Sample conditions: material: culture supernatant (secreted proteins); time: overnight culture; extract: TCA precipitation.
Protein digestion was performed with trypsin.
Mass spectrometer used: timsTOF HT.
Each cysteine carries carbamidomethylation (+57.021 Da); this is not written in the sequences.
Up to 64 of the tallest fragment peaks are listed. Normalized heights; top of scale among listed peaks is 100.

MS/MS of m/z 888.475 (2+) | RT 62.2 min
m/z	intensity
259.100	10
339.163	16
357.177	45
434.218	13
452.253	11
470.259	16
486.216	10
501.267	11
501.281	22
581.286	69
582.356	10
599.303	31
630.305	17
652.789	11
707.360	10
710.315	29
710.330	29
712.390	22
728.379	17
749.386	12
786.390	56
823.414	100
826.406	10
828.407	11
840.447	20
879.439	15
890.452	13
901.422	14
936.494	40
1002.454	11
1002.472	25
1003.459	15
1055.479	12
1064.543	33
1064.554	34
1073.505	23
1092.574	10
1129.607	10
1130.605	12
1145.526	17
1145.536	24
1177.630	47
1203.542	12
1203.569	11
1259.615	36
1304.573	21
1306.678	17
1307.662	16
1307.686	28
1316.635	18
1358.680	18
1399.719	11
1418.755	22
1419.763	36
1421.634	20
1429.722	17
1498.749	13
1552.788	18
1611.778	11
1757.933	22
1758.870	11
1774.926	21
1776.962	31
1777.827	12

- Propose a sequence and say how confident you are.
  ENLIELQLLEFCVR
Probability: 0.99

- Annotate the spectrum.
  339.16 b3-H2O | 357.18 b3 | 434.22 y3 | 452.25 b4-H2O | 470.26 b4 | 581.29 y4 | 599.30 b5 | 710.33 y5 | 712.39 b6 | 823.41 y6 | 840.45 b7 | 936.49 y7 | 1064.55 y8 | 1177.63 y9 | 1306.68 y10 | 1307.69 y10+i | 1419.76 y11

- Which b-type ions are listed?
  b3, b4, b5, b6 and b7.

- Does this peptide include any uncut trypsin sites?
  Missed cleavages: none.